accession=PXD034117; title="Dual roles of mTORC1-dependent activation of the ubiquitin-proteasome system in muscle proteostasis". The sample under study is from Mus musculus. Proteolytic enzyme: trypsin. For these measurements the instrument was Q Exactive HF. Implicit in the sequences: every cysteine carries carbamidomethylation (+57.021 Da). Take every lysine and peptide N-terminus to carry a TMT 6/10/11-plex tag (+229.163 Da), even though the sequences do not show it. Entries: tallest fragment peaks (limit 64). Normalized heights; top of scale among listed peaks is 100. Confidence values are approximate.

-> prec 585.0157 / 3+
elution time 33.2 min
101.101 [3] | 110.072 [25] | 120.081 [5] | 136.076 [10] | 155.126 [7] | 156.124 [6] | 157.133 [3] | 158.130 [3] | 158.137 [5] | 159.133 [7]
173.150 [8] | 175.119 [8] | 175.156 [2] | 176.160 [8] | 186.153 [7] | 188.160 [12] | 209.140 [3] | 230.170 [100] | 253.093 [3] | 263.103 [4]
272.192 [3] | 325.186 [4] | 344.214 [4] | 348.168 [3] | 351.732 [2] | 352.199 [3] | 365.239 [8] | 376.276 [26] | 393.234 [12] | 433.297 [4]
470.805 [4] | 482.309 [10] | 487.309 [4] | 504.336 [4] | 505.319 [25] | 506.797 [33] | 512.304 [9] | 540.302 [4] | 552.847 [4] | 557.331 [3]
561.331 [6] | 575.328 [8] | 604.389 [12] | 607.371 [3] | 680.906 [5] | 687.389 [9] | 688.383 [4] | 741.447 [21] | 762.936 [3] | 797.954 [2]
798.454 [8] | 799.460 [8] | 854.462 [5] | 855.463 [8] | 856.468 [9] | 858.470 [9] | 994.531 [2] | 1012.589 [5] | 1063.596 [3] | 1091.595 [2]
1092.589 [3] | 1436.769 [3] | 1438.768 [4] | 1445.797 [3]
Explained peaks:
  376.28 y1 +K
  505.32 y2 +E
  604.39 y3 +V
  741.45 y4 +H
  856.47 y5 +D
  607.37 y6(2+) +K
  680.91 y7(2+) +F
  393.23 b1 +Y
  540.30 b2 +F
  1012.59 b4 +KD
  506.80 b4(2+)
  575.33 b5(2+) +H
  487.31 y2-18
  365.24 a1
  512.30 a2
  253.09 internal DH
  110.07 immonium H
  120.08 immonium F
  136.08 immonium Y
  230.17 intact tag
Candidate: YFKDHVEK (confidence 99%)
Modifications: only the fixed ones
Chemical formula: C74[13C]12H132N15[15N]3O20
Monoisotopic mass: 1752.0179 Da
Error: +4.2 ppm
Explained intensity: 60%
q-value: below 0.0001
Protein: Kelch-like protein 41 (Klhl41, A2AUC9)
Residues: 231-238
Measured neutral mass: 1752.025 Da
Stretches of unproven order: none